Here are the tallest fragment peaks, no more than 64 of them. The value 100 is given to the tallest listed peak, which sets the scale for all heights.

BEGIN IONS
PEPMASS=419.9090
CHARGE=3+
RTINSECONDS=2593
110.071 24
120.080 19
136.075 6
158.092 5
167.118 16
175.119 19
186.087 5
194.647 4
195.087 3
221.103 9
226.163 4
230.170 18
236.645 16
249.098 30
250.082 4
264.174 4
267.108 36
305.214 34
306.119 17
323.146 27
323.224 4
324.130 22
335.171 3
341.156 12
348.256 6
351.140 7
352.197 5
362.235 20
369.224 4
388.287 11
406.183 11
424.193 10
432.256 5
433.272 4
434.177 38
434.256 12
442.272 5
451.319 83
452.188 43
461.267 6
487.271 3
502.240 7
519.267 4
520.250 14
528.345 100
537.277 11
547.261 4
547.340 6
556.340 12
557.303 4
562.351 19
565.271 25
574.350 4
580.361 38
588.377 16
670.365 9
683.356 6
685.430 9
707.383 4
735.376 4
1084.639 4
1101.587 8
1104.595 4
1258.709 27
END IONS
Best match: EHGQLLEK(tmtpro)
Confidence in the match: high, 99%
Backbone bonds with an ion: 6 of 7 | Protein match: Exportin-1 (Xpo1, Q6P5F9) | Protein positions: 332-339 | Observed mass: 1256.705 Da | Order taken from the database: E1-H2
Assigned peaks: 451.32 (y1), 226.16 (y1 2+), 580.36 (y2), 267.11 (b2), 324.13 (b3), 452.19 (b4), 565.27 (b5), 562.35 (y2-H2O), 249.10 (b2-H2O), 306.12 (b3-H2O), 434.18 (b4-H2O), 547.26 (b5-H2O), 424.19 (a4), 537.28 (a5), 158.09 (internal GQ-CO), 186.09 (internal GQ), 195.09 (internal HG), 323.15 (internal HGQ), 110.07 (immonium H), 305.21 (cleaved tag)

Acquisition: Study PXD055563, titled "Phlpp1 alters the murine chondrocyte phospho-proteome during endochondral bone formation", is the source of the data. Sample from Mus musculus. Sample details: material: chondrocytes; extract: total protein (unenriched); fraction: 11. Proteins were proteolysed with trypsin. Spectra from Orbitrap Fusion Lumos.